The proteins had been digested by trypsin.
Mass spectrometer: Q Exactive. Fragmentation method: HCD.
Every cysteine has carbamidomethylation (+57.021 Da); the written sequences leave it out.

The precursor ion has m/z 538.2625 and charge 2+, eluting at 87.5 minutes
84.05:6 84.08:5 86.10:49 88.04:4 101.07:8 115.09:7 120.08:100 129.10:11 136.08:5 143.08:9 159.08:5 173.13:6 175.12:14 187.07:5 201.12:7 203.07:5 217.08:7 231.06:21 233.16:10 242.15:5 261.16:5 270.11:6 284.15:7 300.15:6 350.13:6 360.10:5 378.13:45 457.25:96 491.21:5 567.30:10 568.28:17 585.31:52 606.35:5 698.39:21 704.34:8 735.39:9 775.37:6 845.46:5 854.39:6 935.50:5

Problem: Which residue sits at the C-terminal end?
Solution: Arginine, R.

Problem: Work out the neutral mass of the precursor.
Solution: (m/z − 1.00728) × 2 = 1074.510 Da.

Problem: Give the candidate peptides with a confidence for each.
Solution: DDFIQPANR
Probability correct: 99%

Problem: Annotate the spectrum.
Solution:
175.12 → y1
457.25 → y4
585.31 → y5
698.39 → y6
845.46 → y7
231.06 → b2
378.13 → b3
491.21 → b4
568.28 → y5-NH3
88.04 → a1
203.07 → a2
350.13 → a3
233.16 → internal FI-CO
242.15 → internal IQ
261.16 → internal FI
84.05 → imm(Q-NH3)
86.10 → imm(L/I)
101.07 → imm(Q)
120.08 → imm(F)

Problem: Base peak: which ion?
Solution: The ion imm(F) gives the peak at m/z 120.08; it corresponds to the immonium ion of phenylalanine.